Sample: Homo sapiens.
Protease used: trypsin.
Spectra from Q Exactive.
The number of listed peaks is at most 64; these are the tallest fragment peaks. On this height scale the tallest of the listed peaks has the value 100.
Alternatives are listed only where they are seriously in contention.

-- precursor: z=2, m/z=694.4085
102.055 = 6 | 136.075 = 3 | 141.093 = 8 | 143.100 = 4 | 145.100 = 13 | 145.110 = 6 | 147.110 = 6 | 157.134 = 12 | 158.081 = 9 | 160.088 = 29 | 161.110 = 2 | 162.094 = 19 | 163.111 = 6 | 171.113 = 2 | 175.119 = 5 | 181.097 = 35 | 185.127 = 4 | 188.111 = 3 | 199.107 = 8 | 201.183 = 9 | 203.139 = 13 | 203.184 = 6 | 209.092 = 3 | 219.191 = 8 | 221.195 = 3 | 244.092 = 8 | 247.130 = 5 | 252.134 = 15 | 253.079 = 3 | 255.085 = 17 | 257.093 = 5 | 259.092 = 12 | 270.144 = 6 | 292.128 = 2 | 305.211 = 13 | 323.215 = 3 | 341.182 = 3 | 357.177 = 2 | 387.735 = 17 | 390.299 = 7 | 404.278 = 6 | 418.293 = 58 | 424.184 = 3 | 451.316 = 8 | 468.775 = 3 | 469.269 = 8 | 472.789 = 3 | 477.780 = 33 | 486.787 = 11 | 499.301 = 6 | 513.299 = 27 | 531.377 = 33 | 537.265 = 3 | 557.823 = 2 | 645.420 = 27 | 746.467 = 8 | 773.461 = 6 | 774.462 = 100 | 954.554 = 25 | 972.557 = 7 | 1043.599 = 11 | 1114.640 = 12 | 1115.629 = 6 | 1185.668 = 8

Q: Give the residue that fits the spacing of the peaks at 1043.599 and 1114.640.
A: Observed 71.041, residue mass 71.037, matched to alanine (A).

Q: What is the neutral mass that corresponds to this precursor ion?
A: The m/z less the proton mass (1.00728), all multiplied by 2, is 1386.802 Da.

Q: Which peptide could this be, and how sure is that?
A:
1. (itraq8)-IINEPTAAAIA, probability 99%

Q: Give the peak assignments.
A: 102.055 is imm E | 185.127 is y2-H2O | 203.139 is y2 | 252.134 is internal-PTA-H2O | 270.144 is internal-PTA | 305.211 is intact tag | 341.182 is internal-PTAA | 357.177 is internal-INE | 390.299 is a1 | 418.293 is b1 | 531.377 is b2 | 645.420 is b3 | 746.467 is a4 | 774.462 is b4 | 954.554 is b6-H2O | 972.557 is b6 | 1043.599 is b7 | 1114.640 is b8 | 1185.668 is b9